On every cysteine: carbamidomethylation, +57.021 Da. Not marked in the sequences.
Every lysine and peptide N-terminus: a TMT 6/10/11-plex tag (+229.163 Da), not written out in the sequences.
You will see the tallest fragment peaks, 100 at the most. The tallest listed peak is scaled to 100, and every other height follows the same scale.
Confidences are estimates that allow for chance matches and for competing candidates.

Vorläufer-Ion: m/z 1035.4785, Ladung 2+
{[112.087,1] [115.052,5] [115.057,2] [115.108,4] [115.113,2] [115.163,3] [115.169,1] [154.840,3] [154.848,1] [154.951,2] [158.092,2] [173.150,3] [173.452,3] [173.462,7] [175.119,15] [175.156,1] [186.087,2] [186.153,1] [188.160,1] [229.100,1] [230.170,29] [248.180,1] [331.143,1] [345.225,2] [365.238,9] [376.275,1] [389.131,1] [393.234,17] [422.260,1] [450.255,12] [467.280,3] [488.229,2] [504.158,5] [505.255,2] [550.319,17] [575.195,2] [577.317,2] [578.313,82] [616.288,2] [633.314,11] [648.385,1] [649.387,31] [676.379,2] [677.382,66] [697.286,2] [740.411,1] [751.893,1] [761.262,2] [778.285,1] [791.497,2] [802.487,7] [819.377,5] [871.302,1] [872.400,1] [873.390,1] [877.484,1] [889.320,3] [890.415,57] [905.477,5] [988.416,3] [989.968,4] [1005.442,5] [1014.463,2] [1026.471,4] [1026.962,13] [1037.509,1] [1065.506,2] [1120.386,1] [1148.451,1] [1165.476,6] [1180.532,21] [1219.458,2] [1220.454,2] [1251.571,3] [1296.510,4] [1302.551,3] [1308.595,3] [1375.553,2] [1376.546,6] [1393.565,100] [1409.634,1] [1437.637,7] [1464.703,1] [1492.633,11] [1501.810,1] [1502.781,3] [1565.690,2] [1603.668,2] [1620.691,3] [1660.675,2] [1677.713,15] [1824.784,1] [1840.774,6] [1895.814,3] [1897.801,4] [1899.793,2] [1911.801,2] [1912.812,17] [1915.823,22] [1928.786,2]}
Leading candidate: YGQVPMCDAGEQCAVR, probability 99%
Modified residues: only the fixed ones
Formula: C82[13C]4H137N24[15N]O28S3
Monoisotopic mass: 2068.9332 Da
Error: +4.5 ppm
Intensity explained: 81%
Bond coverage: 14 of 15
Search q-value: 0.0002
Protein: Cocaine- and amphetamine-regulated transcript protein (CARTPT, Q16568)
Residues: 76-91
Species: Homo sapiens
Assignments: 112.087 is R-NH3 immonium | 158.092 is y1-NH3 | 175.119 is y1 | 186.087 is internal-GQ | 229.100 is internal-PM | 230.170 is whole tag | 331.143 is internal-CAV | 345.225 is y3 | 365.238 is a1 | 389.131 is internal-PMC | 393.234 is b1 | 422.260 is a2 | 450.255 is b2 | 488.229 is y4-NH3 | 504.158 is internal-PMCD | 505.255 is y4 | 550.319 is a3 | 575.195 is internal-PMCDA | 578.313 is b3 | 616.288 is y5-NH3 | 633.314 is y5 | 649.387 is a4 | 677.382 is b4 | 697.286 is y12++ | 819.377 is y7 | 872.400 is y8-H2O | 873.390 is y8-NH3 | 877.484 is a6 | 890.415 is y8 | 905.477 is b6 | 988.416 is y9-NH3 | 1005.442 is y9 | 1026.471 is prec-H2O++ | 1026.962 is prec-NH3++ | 1037.509 is a7 | 1065.506 is b7 | 1148.451 is y10-NH3 | 1165.476 is y10 | 1180.532 is b8 | 1251.571 is b9 | 1296.510 is y11 | 1308.595 is b10 | 1375.553 is y12-H2O | 1376.546 is y12-NH3 | 1393.565 is y12 | 1409.634 is a11 | 1437.637 is b11 | 1492.633 is y13 | 1565.690 is b12 | 1603.668 is y14-NH3 | 1620.691 is y14 | 1660.675 is y15-NH3 | 1677.713 is y15 | 1895.814 is b15

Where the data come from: The sample material stems from Homo sapiens. Recorded for this sample: material: sperm from semen; clinical group: normal. Proteins were cut into peptides with trypsin. The spectra come from Orbitrap Fusion, and fragmentation was by HCD.